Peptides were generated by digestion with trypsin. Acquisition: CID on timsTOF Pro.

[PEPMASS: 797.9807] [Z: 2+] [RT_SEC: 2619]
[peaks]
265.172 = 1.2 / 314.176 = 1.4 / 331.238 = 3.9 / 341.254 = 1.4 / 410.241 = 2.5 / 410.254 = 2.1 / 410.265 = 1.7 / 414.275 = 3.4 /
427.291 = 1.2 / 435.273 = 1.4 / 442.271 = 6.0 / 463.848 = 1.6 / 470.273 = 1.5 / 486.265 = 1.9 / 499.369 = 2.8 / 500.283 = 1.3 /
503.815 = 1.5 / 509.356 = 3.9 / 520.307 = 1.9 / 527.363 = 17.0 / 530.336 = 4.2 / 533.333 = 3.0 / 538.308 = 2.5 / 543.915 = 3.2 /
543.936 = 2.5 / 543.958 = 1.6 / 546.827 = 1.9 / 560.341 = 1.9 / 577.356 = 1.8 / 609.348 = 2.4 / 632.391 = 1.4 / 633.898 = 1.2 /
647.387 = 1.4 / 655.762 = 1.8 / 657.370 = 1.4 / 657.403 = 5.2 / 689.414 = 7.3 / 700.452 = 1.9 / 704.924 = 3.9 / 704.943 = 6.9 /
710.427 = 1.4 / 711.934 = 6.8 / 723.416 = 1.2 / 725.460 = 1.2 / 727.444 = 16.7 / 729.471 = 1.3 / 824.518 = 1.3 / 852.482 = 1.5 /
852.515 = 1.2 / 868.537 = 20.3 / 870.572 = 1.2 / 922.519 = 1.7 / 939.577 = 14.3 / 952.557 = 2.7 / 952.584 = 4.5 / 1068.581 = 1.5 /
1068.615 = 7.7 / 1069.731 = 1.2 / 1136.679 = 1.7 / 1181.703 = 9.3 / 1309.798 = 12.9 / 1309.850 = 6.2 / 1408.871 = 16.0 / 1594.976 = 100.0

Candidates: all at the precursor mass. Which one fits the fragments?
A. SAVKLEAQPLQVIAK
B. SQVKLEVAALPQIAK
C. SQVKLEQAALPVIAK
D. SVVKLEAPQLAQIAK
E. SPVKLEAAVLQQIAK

Selected: D, SVVKLEAPQLAQIAK.

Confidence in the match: 99%
Annotation:
y(3)+	331.238
y(5)+	530.336
y(8)+	868.537
y(9)+	939.577
y(10)+	1068.615
y(11)+	1181.703
y(12)+	1309.798
y(13)+	1408.871
y(13)++	704.943
b(4)+	414.275
b(5)+	527.363
b(7)+	727.444
b(9)+	952.557
b(11)+	1136.679
b(13)++	689.414
y(4)-NH3+	442.271
b(5)-H2O+	509.356
a(5)+	499.369
parent+	1594.976
int(LEA)	314.176
int(APQL)	410.241
int(PQLAQ)	538.308